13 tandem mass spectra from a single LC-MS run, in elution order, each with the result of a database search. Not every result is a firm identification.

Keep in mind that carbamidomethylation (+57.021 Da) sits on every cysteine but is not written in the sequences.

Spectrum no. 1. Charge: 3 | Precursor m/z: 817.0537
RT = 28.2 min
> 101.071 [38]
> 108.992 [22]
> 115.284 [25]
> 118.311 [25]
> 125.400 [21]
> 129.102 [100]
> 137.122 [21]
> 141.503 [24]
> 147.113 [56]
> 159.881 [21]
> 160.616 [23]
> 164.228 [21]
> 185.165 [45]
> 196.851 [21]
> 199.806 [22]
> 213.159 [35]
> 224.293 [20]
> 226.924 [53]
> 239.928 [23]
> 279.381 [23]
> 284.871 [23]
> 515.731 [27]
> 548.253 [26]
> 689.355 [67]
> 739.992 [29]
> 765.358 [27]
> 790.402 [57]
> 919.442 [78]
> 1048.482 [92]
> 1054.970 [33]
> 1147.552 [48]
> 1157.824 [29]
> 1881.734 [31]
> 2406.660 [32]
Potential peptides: {"VLQHYQECDKVEETGSGNVQK via the M+1 peak": "90%"}
Labelled peaks:
147.11: y1
689.36: y7
790.40: y8
919.44: y9
1048.48: y10
1147.55: y11
213.16: b2
765.36: b12²⁺
129.10: y1-H2O
185.17: a2
101.07: imm. Q

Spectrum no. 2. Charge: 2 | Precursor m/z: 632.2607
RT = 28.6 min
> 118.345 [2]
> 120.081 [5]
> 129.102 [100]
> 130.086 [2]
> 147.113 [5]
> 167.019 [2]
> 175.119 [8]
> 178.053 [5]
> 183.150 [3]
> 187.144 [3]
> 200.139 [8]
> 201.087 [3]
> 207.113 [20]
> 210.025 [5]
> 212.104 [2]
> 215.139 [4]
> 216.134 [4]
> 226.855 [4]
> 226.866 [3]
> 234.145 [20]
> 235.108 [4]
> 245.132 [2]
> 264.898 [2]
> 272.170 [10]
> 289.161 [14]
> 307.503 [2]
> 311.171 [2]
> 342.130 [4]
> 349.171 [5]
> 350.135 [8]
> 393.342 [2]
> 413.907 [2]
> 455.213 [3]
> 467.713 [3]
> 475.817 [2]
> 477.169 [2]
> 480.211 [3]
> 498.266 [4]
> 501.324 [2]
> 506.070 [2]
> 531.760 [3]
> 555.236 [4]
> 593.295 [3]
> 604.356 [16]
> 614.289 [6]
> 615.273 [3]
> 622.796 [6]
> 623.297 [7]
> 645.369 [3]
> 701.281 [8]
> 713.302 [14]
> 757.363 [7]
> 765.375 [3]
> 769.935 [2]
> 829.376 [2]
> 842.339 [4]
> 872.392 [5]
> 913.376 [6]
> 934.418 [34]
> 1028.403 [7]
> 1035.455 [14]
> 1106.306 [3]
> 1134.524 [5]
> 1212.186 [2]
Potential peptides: {"SFDAEGTGYCR via the M+1 peak": "90%"}
Labelled peaks:
175.12: y1
555.24: y4
713.30: y6
842.34: y7
913.38: y8
1028.40: y9
235.11: b2
350.14: b3
207.11: a2
120.08: imm. F

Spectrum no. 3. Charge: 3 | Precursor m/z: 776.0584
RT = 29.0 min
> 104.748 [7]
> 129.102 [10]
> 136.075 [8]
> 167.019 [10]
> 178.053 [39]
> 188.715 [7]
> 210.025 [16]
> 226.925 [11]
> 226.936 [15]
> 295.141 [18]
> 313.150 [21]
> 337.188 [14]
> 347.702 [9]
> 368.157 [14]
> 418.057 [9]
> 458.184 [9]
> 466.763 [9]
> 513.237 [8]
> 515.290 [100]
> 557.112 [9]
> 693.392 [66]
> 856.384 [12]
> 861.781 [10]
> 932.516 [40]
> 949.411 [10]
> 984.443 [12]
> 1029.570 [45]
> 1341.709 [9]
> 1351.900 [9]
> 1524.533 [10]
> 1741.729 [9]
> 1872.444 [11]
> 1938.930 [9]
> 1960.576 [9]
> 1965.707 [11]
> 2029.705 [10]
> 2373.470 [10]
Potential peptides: {"GGTQQQQQQPGASPPAAPPAPSPK via the M+1 peak": "60%"}
Labelled peaks:
693.39: y7
932.52: y10
466.76: y10²⁺
1029.57: y11
515.29: y11²⁺
1341.71: y15
856.38: b8
984.44: b9
129.10: y1-H2O
313.15: int PGAS
337.19: int PPAA
513.24: int QQQQ

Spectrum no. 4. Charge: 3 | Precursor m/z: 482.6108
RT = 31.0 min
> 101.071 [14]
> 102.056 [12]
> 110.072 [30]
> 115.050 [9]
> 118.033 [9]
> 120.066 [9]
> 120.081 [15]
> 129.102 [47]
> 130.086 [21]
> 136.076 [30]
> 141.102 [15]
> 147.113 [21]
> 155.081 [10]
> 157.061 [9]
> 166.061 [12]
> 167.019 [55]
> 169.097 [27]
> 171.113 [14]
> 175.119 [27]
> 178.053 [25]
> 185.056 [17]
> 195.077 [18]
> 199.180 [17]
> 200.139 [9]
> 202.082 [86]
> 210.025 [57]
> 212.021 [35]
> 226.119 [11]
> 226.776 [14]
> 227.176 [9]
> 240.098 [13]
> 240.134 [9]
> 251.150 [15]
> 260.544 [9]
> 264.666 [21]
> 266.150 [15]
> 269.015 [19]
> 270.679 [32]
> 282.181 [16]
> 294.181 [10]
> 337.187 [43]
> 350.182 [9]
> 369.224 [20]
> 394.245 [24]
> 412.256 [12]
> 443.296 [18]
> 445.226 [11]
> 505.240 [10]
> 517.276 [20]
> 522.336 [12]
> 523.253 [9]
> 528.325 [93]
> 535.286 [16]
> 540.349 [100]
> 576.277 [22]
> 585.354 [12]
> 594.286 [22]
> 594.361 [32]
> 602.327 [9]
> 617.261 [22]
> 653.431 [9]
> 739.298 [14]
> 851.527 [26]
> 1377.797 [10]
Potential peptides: {"QEPPAAPTLPPAKK via the M+1 peak": "99%"}
Labelled peaks:
147.11: y1
443.30: y4
540.35: y5
270.68: y5²⁺
653.43: y6
851.53: y8
594.36: y12²⁺
523.25: b5
594.29: b6
129.10: y1-H2O
130.09: y1-NH3
585.35: y12-H2O²⁺
240.10: b2-H2O
505.24: b5-H2O
576.28: b6-H2O
101.07: a1
240.13: int PAA
266.15: int PPA
337.19: int PPAA
394.25: int PPAK
535.29: int PPAAPT
102.06: imm. E

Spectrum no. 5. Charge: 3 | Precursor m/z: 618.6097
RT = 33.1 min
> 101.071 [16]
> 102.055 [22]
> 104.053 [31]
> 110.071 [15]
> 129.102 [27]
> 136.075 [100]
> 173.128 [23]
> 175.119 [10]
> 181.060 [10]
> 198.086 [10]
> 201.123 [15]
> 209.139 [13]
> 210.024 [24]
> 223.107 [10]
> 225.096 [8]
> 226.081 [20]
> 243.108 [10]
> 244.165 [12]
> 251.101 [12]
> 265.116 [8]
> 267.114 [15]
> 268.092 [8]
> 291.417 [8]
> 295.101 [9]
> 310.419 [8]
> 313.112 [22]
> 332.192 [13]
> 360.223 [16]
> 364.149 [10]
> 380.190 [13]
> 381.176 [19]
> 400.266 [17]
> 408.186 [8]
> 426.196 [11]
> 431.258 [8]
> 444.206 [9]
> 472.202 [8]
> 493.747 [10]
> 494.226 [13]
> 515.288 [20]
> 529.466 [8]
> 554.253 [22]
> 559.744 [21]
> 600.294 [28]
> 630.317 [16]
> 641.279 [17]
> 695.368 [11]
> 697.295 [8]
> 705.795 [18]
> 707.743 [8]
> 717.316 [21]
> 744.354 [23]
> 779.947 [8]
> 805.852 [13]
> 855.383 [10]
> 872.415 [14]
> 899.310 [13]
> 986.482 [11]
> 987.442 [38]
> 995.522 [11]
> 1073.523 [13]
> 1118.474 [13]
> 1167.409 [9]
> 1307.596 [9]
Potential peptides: {"QNSLEYMDQNDDRPK via the M+1 peak": "99%"}
Labelled peaks:
244.17: y2
400.27: y3
515.29: y4
630.32: y5
744.35: y6
872.42: y7
987.44: y8
494.23: y8²⁺
1118.47: y9
559.74: y9²⁺
641.28: y10²⁺
705.80: y11²⁺
805.85: y13²⁺
243.11: b2
129.10: y1-H2O
855.38: y7-NH3
697.30: y11-NH3²⁺
225.10: b2-H2O
226.08: b2-NH3
313.11: b3-NH3
426.20: b4-NH3
554.25: b5-H2O
717.32: b6-H2O
101.07: a1
173.13: int SL-CO
201.12: int SL
444.21: int NSLE
102.06: imm. E
104.05: imm. M
136.08: imm. Y

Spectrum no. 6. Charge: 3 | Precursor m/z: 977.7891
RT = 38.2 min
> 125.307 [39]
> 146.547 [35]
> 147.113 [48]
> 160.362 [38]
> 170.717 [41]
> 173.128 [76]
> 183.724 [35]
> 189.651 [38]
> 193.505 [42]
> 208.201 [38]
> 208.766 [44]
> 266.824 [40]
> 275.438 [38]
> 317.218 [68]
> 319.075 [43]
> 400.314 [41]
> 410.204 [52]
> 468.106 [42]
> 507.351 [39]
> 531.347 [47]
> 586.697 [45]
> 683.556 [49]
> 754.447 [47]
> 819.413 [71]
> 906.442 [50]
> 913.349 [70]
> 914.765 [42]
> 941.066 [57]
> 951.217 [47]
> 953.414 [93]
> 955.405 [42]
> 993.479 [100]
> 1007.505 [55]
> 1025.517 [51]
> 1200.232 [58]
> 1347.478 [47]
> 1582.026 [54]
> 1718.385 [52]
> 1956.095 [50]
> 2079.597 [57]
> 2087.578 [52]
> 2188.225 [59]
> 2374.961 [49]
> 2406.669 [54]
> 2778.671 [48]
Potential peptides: {"TVASSPVGPQTPAEGEGDEQSSTDQASAVK via the M+1 peak": "60%"}
Labelled peaks:
147.11: y1
317.22: y3
819.41: y8
410.20: y8²⁺
906.44: y9
993.48: y10
953.41: y19²⁺
1025.52: b11
1007.51: b11-H2O
173.13: a2

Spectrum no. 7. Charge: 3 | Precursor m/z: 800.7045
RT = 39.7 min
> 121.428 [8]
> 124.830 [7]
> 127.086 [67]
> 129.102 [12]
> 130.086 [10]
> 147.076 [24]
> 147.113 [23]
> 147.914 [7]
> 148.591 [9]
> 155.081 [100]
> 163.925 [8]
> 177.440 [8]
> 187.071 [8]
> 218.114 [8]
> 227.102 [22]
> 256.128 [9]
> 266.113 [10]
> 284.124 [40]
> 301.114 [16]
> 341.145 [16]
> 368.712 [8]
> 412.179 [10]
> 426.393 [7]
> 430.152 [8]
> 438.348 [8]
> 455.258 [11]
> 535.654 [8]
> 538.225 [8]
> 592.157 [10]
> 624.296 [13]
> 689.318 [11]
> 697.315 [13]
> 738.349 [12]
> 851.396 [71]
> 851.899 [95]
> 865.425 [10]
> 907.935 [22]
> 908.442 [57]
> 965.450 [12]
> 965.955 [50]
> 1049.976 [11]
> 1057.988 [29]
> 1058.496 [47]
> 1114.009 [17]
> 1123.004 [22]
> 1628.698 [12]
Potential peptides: {"GPEGQDLPEVETREDEEQNVK via the M+2 peak": "85%"}
Labelled peaks:
147.11: y1
624.30: y10²⁺
738.35: y12²⁺
851.40: y14²⁺
907.94: y15²⁺
965.45: y16²⁺
1057.99: y18²⁺
155.08: b2
284.12: b3
341.15: b4
697.32: b7
129.10: y1-H2O
130.09: y1-NH3
1114.01: y19-NH3²⁺
266.11: b3-H2O
127.09: a2
256.13: a3
187.07: int EG
227.10: int PE
301.11: int GQD
412.18: int PEGQ
851.90: y14²⁺+i
908.44: y15²⁺+i
965.96: y16²⁺+i
1058.50: y18²⁺+i

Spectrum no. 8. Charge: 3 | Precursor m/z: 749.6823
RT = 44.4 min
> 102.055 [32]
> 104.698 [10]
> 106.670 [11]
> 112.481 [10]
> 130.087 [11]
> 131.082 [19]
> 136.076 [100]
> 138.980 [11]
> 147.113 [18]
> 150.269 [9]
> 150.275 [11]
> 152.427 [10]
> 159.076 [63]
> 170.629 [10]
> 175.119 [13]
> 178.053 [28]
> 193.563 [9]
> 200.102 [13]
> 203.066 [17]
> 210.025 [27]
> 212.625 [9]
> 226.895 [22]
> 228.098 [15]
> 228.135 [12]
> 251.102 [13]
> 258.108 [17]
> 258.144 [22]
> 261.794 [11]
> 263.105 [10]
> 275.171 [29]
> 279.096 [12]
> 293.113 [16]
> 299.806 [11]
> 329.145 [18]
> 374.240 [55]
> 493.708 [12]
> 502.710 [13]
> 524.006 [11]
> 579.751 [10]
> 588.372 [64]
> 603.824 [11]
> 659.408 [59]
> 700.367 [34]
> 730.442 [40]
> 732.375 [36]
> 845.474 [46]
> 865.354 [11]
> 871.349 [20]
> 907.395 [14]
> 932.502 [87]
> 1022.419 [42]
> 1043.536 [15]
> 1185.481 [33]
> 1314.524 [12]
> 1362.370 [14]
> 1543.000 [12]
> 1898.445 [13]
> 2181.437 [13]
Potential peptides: {"TGSTSSKEEDYESDAATIVQK via the M+1 peak": "99%"}
Labelled peaks:
147.11: y1
275.17: y2
374.24: y3
588.37: y5
659.41: y6
730.44: y7
845.47: y8
932.50: y9
159.08: b2
907.40: b9
1022.42: b10
1185.48: b11
1314.52: b12
130.09: y1-NH3
258.14: y2-NH3
1043.54: y10-H2O
228.10: b3-H2O
329.15: b4-H2O
502.71: b10-H2O²⁺
871.35: b17-H2O²⁺
131.08: a2
203.07: int SD
228.14: int VQ
251.10: int DY-CO
258.11: int DAA
279.10: int DY
293.11: int YE
102.06: imm. E
136.08: imm. Y

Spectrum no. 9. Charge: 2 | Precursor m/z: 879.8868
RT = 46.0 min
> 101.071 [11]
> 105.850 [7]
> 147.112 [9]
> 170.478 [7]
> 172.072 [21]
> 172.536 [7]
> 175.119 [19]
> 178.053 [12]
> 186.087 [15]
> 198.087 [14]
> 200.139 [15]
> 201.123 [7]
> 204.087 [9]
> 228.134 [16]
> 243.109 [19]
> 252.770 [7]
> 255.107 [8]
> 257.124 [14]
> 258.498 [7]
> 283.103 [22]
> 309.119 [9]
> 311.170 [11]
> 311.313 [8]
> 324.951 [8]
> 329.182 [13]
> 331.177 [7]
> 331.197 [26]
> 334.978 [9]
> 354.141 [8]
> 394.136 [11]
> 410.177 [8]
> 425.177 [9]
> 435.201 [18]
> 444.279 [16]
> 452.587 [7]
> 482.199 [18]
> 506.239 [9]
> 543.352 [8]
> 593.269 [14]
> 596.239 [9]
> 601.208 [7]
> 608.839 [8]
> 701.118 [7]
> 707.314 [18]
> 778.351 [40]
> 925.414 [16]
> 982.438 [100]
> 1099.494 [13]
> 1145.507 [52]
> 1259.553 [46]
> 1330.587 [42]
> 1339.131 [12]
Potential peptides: {"GNAGQANYGFANSAMER via the M+1 peak": "99%"}
Labelled peaks:
175.12: y1
435.20: y3
506.24: y4
593.27: y5
707.31: y6
778.35: y7
925.41: y8
982.44: y9
1145.51: y10
1259.55: y11
1330.59: y12
172.07: b2
243.11: b3
283.10: b4-NH3
410.18: b5-H2O
482.20: b6-NH3
596.24: b7-NH3
186.09: int NA
257.12: int AGQ
101.07: imm. Q

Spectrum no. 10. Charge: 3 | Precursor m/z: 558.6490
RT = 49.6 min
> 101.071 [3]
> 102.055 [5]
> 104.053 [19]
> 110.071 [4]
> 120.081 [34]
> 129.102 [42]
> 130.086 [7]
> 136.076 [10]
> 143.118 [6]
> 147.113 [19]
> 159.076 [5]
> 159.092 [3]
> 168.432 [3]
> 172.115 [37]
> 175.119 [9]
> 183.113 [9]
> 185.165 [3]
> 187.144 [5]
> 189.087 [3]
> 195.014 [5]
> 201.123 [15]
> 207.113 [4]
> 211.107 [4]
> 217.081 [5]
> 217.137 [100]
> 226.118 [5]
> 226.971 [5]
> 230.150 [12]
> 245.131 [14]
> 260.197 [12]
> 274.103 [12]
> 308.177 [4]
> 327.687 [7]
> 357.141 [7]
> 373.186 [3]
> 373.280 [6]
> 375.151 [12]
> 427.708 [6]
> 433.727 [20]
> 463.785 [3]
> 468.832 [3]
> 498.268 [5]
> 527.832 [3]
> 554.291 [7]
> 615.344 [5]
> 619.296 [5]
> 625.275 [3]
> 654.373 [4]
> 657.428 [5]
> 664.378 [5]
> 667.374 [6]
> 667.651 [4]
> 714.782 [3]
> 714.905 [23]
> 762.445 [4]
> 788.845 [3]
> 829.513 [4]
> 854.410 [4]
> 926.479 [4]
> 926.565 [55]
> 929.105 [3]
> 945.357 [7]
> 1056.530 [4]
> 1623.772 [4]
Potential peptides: {"MITGDTKPTAGQVLLK via the M+1 peak": "99%"}
Labelled peaks:
147.11: y1
260.20: y2
373.28: y3
187.14: y3²⁺
657.43: y6
829.51: y8
926.57: y9
463.79: y9²⁺
527.83: y10²⁺
664.38: y13²⁺
714.91: y14²⁺
245.13: b2
129.10: y1-H2O
130.09: y1-NH3
762.45: y15-H2O²⁺
217.14: a2
159.08: int TG
189.09: int DT-CO
217.08: int DT
230.15: int TK
274.10: int TGD
375.15: int TGDT
554.29: int PTAGQV
101.07: imm. Q
104.05: imm. M

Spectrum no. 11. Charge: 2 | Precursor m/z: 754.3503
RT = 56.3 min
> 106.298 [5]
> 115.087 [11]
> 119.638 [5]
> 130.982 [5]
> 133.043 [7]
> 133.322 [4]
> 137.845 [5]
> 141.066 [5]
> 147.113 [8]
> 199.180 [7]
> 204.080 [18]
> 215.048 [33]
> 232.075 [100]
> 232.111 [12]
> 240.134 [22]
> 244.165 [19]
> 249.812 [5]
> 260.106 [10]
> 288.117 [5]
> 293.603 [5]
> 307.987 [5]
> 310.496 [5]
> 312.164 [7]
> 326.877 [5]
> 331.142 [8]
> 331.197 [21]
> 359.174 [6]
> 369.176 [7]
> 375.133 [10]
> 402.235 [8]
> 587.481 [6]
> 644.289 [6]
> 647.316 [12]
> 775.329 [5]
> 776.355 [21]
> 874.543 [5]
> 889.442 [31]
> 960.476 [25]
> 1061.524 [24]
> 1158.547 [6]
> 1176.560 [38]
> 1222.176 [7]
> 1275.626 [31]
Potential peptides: {"ACVDTALENMASPK via the M+1 peak": "99%"}
Labelled peaks:
147.11: y1
244.17: y2
331.20: y3
402.24: y4
647.32: y6
776.36: y7
889.44: y8
960.48: y9
1061.52: y10
1176.56: y11
1275.63: y12
232.08: b2
331.14: b3
1158.55: y11-H2O
204.08: a2
232.11: int CV-CO
260.11: int CV
288.12: int DTA
375.13: int CVD
133.04: imm. C(cam)

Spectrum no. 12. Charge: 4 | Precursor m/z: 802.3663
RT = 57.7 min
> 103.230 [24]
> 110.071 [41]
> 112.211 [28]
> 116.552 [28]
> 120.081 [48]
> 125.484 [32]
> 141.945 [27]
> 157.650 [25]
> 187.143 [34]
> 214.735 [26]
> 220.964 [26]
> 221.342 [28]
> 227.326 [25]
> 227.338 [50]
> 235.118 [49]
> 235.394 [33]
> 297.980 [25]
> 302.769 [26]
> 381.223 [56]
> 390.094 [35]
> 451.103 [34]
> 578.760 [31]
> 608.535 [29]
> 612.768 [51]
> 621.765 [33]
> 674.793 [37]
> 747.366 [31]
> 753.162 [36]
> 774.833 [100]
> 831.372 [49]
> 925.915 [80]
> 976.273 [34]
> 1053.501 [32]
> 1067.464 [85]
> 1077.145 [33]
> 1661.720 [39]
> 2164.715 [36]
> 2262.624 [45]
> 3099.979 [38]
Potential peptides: {"TPSELHNDNFSLSTIAEGSHPNDDSSAPHK via the M+2 peak": "55%"}
Labelled peaks:
381.22: y3
1067.46: y10
674.79: y13²⁺
774.83: y15²⁺
1661.72: y16
831.37: y16²⁺
621.77: b11²⁺
612.77: b11-H2O²⁺
110.07: imm. H
120.08: imm. F

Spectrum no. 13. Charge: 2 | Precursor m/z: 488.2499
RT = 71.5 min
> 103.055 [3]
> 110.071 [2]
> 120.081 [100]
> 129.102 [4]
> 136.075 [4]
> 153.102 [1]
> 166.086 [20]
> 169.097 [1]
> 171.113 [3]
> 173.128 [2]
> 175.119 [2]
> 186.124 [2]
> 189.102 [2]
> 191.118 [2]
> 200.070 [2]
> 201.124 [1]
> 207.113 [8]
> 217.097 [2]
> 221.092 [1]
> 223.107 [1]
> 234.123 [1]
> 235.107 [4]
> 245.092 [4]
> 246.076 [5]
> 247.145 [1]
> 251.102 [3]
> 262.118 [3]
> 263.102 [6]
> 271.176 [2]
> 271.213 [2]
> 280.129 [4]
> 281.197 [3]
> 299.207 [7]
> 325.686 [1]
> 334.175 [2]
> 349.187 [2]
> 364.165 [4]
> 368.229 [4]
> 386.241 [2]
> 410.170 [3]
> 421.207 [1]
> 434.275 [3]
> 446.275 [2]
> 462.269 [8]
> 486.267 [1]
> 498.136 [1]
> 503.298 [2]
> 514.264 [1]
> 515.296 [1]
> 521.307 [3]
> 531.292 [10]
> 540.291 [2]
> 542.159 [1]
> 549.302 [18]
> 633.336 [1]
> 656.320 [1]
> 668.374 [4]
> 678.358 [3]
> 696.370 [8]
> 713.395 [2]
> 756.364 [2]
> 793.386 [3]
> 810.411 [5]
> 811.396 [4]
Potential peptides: {"KGIYSFNF": "99%"}
Labelled peaks:
166.09: y1
280.13: y2
186.12: b2
299.21: b3
462.27: b4
549.30: b5
696.37: b6
810.41: b7
262.12: y2-H2O
263.10: y2-NH3
410.17: y3-NH3
169.10: b2-NH3
281.20: b3-H2O
531.29: b5-H2O
678.36: b6-H2O
793.39: b7-NH3
271.21: a3
434.28: a4
521.31: a5
668.37: a6
171.11: int GI
207.11: int SF-CO
217.10: int SF-H2O
223.11: int YS-CO
235.11: int SF
251.10: int YS
334.18: int GIY
421.21: int GIYS
120.08: imm. F
136.08: imm. Y

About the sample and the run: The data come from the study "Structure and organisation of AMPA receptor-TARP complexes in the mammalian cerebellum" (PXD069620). Species sampled: Sus scrofa domesticus. Sample details: material: cerebellar synaptosome AMPA receptor complexes; treatment: GluA4 nanobody (Nb74) pull-down. The protease here was trypsin. Spectra were acquired by HCD fragmentation; the instrument was Q Exactive Plus.